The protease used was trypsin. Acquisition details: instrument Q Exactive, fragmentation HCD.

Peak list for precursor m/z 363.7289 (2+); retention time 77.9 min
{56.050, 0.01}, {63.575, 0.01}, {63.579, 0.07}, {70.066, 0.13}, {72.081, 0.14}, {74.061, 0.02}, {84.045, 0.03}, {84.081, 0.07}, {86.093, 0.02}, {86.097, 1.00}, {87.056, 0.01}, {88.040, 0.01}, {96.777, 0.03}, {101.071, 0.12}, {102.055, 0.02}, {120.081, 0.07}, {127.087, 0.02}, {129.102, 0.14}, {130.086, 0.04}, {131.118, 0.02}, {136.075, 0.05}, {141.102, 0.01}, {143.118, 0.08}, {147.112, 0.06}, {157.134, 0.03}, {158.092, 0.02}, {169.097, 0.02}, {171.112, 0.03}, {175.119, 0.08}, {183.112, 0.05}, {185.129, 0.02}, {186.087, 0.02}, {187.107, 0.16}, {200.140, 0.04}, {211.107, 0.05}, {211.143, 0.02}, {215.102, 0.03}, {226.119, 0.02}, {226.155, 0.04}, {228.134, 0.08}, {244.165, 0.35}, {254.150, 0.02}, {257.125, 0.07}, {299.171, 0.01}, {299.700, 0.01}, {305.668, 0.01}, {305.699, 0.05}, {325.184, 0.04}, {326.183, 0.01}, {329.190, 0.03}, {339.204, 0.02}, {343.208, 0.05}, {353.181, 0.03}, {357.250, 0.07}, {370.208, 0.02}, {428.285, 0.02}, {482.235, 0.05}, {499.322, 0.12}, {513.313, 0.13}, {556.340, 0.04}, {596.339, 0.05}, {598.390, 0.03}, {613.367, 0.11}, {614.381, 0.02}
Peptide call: LNAALPK
Estimated confidence: 0.99
Mods: none; Formula: C33H59N9O9; Monoisotopic mass: 725.4436 Da; Residues the ladder does not order: none
Peak labels:
{56.050, 0.01} = ?, {63.575, 0.01} = ?, {63.579, 0.07} = ?, {70.066, 0.13} = immonium P, {72.081, 0.14} = ?, {74.061, 0.02} = ?, {84.045, 0.03} = ?, {84.081, 0.07} = immonium K-NH3, {86.093, 0.02} = ?, {86.097, 1.00} = immonium L/I, {87.056, 0.01} = immonium N, {88.040, 0.01} = ?, {96.777, 0.03} = ?, {101.071, 0.12} = ?, {102.055, 0.02} = ?, {120.081, 0.07} = ?, {127.087, 0.02} = ?, {129.102, 0.14} = y1-H2O, {130.086, 0.04} = y1-NH3, {131.118, 0.02} = ?, {136.075, 0.05} = ?, {141.102, 0.01} = ?, {143.118, 0.08} = ?, {147.112, 0.06} = y1, {157.134, 0.03} = internal-AL-CO, {158.092, 0.02} = internal-NA-CO, {169.097, 0.02} = ?, {171.112, 0.03} = ?, {175.119, 0.08} = ?, {183.112, 0.05} = ?, {185.129, 0.02} = internal-AL, {186.087, 0.02} = internal-NA, {187.107, 0.16} = ?, {200.140, 0.04} = a2, {211.107, 0.05} = b2-NH3, {211.143, 0.02} = internal-LP, {215.102, 0.03} = ?, {226.119, 0.02} = ?, {226.155, 0.04} = y2-H2O, {228.134, 0.08} = b2, {244.165, 0.35} = y2, {254.150, 0.02} = ?, {257.125, 0.07} = internal-NAA, {299.171, 0.01} = b3, {299.700, 0.01} = ?, {305.668, 0.01} = ?, {305.699, 0.05} = ?, {325.184, 0.04} = ?, {326.183, 0.01} = ?, {329.190, 0.03} = ?, {339.204, 0.02} = ?, {343.208, 0.05} = ?, {353.181, 0.03} = b4-NH3, {357.250, 0.07} = y3, {370.208, 0.02} = b4, {428.285, 0.02} = y4, {482.235, 0.05} = ?, {499.322, 0.12} = y5, {513.313, 0.13} = ?, {556.340, 0.04} = ?, {596.339, 0.05} = y6-NH3, {598.390, 0.03} = ?, {613.367, 0.11} = y6, {614.381, 0.02} = ?